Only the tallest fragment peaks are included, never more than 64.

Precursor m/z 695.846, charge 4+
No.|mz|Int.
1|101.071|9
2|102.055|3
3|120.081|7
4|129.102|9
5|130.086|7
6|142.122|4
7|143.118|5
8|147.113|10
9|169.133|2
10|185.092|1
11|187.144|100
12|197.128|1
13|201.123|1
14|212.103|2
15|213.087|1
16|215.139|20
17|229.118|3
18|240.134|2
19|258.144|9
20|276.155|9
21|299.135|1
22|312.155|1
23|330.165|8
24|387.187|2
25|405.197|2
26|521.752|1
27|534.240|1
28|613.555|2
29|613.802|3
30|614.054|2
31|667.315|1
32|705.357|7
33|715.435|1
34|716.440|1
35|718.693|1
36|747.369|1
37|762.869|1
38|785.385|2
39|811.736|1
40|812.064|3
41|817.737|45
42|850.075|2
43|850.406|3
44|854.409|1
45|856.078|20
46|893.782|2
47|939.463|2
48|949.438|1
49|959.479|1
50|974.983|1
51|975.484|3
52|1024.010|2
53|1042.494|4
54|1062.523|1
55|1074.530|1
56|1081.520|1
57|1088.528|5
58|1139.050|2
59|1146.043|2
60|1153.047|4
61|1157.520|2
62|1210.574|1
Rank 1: TLDPNSPRDFIDSFLIRMQEEEK
Probability: 99%
Theoretical neutral mass: 2779.3487 Da
Bonds covered: 12 of 22
Residues the ladder does not order: T1-L2, S6-I11, S13-L15, R17-Q19
Annotation: y1 (147.113); y2 (276.155); y3 (405.197); y4 (534.240); y7 (949.438); y8 (1062.523); y11^2 (705.357); y12^2 (762.869); y18^3 (747.369); y19^3 (785.385); y20^3 (817.737); y20^4 (613.555); y21^3 (856.078); b2 (215.139); b3 (330.165); y1-H2O (129.102); y1-NH3 (130.086); y2-H2O (258.144); y3-H2O (387.187); b2-H2O (197.128); b3-H2O (312.155); a2 (187.144); int SP (185.092); int LD-CO (201.123); int PN (212.103); int DP (213.087); int LD (229.118); int PNS (299.135); int PNSPRD (667.315); imm Q (101.071); imm E (102.055); imm F (120.081); y20^4 13C (613.802); y20^4 13C2 (614.054)

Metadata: Derived from Homo sapiens. Cleaved with trypsin. Ion dissociation was performed by HCD.